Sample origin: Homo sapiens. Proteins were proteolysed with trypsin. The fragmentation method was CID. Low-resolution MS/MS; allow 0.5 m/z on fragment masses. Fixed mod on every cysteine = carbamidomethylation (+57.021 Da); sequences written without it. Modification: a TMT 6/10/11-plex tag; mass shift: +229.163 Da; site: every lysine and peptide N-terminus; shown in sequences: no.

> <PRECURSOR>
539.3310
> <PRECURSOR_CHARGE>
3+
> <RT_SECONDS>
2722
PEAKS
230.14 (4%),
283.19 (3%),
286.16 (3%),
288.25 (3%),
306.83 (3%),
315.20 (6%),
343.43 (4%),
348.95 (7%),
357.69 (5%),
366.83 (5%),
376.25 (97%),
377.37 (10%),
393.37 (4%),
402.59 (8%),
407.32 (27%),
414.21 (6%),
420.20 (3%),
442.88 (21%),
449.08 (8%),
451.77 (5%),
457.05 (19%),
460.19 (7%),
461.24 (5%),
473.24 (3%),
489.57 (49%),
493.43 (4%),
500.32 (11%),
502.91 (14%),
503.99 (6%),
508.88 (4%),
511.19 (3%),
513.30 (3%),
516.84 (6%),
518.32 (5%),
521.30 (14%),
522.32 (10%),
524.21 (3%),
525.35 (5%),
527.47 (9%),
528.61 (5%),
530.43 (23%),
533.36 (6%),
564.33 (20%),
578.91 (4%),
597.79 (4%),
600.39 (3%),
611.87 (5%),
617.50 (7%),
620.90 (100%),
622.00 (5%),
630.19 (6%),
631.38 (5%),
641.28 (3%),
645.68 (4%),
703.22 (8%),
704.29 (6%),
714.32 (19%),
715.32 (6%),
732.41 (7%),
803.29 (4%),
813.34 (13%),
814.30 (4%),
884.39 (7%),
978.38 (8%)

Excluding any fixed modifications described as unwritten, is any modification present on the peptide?
No, nothing to report.

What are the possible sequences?
LGQSVVADQLK
Estimated confidence: 99%

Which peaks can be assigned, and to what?
620.90 -> b10^2, 376.25 -> y1, 489.57 -> y2, 407.32 -> b6^2, 442.88 -> b7^2 or y6-H2O^2, 564.33 -> b9^2, 714.32 -> b5, 813.34 -> b6, 500.32 -> a3 or b8^2, 377.37 -> y1+i, 732.41 -> y4, 617.50 -> y3, 715.32 -> b5+i, 315.20 -> a1, 451.77 -> y6^2, 814.30 -> b6+i

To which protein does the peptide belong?
Adenylate cyclase type 9 (ADCY9, O60503), residues 554 to 564.

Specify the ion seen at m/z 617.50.
That peak, m/z 617.50, is y3: the last 3 residues (QLK), charge 1+.